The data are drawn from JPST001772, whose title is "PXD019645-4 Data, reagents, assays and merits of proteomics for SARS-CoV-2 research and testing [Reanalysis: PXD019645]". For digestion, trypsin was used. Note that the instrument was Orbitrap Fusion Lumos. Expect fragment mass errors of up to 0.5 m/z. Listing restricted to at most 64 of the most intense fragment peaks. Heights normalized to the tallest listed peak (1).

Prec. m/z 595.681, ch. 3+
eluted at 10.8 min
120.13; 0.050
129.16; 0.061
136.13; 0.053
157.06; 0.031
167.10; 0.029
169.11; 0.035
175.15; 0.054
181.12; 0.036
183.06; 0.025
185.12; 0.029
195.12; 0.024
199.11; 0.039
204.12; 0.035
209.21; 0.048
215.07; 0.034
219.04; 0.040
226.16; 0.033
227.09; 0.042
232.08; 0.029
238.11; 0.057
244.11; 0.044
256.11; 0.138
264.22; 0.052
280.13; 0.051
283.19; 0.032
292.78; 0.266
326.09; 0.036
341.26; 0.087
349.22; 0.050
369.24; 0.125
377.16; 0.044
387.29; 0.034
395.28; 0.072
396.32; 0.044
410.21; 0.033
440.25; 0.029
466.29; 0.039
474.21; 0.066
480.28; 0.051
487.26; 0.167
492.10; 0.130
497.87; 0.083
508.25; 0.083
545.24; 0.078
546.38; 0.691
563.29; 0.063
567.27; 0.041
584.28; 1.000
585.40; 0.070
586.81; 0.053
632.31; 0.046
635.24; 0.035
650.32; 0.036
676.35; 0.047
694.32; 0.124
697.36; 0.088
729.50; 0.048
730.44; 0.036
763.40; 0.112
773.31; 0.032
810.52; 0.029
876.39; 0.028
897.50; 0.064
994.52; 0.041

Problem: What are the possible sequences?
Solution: EPVPSALPPSLIPPSKR (99%)

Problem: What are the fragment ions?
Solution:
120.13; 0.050 unknown
129.16; 0.061 unknown
136.13; 0.053 unknown
157.06; 0.031 y1-H2O+
167.10; 0.029 unknown
169.11; 0.035 unknown
175.15; 0.054 y1+
181.12; 0.036 unknown
183.06; 0.025 unknown
185.12; 0.029 unknown
195.12; 0.024 unknown
199.11; 0.039 a2+
204.12; 0.035 unknown
209.21; 0.048 unknown
215.07; 0.034 unknown
219.04; 0.040 unknown
226.16; 0.033 unknown
227.09; 0.042 b2+
232.08; 0.029 unknown
238.11; 0.057 unknown
244.11; 0.044 unknown
256.11; 0.138 b5++
264.22; 0.052 unknown
280.13; 0.051 unknown
283.19; 0.032 unknown
292.78; 0.266 y5++
326.09; 0.036 b3+
341.26; 0.087 unknown
349.22; 0.050 unknown
369.24; 0.125 unknown
377.16; 0.044 unknown
387.29; 0.034 unknown
395.28; 0.072 unknown
396.32; 0.044 unknown
410.21; 0.033 unknown
440.25; 0.029 unknown
466.29; 0.039 unknown
474.21; 0.066 unknown
480.28; 0.051 unknown
487.26; 0.167 y4+
492.10; 0.130 b5-H2O+
497.87; 0.083 y9++
508.25; 0.083 unknown
545.24; 0.078 unknown
546.38; 0.691 y10++
563.29; 0.063 unknown
567.27; 0.041 y5-NH3+
584.28; 1.000 y5+
585.40; 0.070 y5+ isotope
586.81; 0.053 unknown
632.31; 0.046 unknown
635.24; 0.035 unknown
650.32; 0.036 unknown
676.35; 0.047 b7-H2O+
694.32; 0.124 b7+
697.36; 0.088 y6+
729.50; 0.048 unknown
730.44; 0.036 unknown
763.40; 0.112 a8+
773.31; 0.032 unknown
810.52; 0.029 y7+
876.39; 0.028 unknown
897.50; 0.064 y8+
994.52; 0.041 y9+

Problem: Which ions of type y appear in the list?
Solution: y1, y4, y5, y6, y7, y8, y9 and y10.

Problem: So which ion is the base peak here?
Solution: The signal at m/z 584.28 is annotated y5+: the last 5 residues (PPSKR), charge 1+.

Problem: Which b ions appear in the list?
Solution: b2, b3, b5 and b7.

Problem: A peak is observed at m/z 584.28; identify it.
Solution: Identity of m/z 584.28: y5+ - the last 5 residues (PPSKR), charge 1+.